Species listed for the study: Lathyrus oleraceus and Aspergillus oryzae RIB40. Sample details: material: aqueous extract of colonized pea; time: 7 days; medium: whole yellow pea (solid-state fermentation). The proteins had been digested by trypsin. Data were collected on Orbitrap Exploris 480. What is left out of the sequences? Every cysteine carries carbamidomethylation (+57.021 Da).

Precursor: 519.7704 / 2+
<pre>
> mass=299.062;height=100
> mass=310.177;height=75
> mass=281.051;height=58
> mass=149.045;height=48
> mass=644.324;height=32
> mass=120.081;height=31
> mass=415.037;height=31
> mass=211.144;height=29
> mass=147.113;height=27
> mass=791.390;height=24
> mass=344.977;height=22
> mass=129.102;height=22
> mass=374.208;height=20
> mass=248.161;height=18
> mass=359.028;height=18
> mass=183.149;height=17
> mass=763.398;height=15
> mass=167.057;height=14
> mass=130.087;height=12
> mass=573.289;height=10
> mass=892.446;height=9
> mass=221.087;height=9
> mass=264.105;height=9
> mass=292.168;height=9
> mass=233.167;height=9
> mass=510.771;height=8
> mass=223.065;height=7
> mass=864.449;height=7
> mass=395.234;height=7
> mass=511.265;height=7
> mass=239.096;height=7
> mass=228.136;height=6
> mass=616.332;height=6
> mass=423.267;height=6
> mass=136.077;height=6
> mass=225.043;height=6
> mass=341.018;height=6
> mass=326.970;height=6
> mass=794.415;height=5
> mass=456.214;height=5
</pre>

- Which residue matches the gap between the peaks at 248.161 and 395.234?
  Here the gap is 147.073, a match for phenylalanine (F) with its residue mass of 147.068.

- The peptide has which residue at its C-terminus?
  That is lysine (K).

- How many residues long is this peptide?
  Residues: 9.

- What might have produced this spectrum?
  1. RGDMIAFTK (confidence 0.98)

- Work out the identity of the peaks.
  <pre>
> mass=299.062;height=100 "none"
> mass=310.177;height=75 "none"
> mass=281.051;height=58 "none"
> mass=149.045;height=48 "none"
> mass=644.324;height=32 "b6"
> mass=120.081;height=31 "Imm-F"
> mass=415.037;height=31 "none"
> mass=211.144;height=29 "none"
> mass=147.113;height=27 "y1"
> mass=791.390;height=24 "b7"
> mass=344.977;height=22 "none"
> mass=129.102;height=22 "y1-H2O"
> mass=374.208;height=20 "none"
> mass=248.161;height=18 "y2"
> mass=359.028;height=18 "none"
> mass=183.149;height=17 "none"
> mass=763.398;height=15 "a7"
> mass=167.057;height=14 "none"
> mass=130.087;height=12 "y1-NH3"
> mass=573.289;height=10 "b5"
> mass=892.446;height=9 "b8"
> mass=221.087;height=9 "none"
> mass=264.105;height=9 "none"
> mass=292.168;height=9 "none"
> mass=233.167;height=9 "none"
> mass=510.771;height=8 "prec-H2O^2"
> mass=223.065;height=7 "none"
> mass=864.449;height=7 "y8-H2O"
> mass=395.234;height=7 "y3"
> mass=511.265;height=7 "prec-NH3^2"
> mass=239.096;height=7 "none"
> mass=228.136;height=6 "none"
> mass=616.332;height=6 "a6"
> mass=423.267;height=6 "none"
> mass=136.077;height=6 "none"
> mass=225.043;height=6 "none"
> mass=341.018;height=6 "none"
> mass=326.970;height=6 "none"
> mass=794.415;height=5 "none"
> mass=456.214;height=5 "none"
</pre>

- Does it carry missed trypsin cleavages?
  Cleavage did not occur after R1; the total is 1.

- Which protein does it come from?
  chitinase (AO090020000207, Q2U4T9, Aspergillus oryzae), residues 179 to 187.

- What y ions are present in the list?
  y1, y2 and y3.

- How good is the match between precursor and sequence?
  The mass error is -6.3 ppm, as the calculated m/z is 519.7737.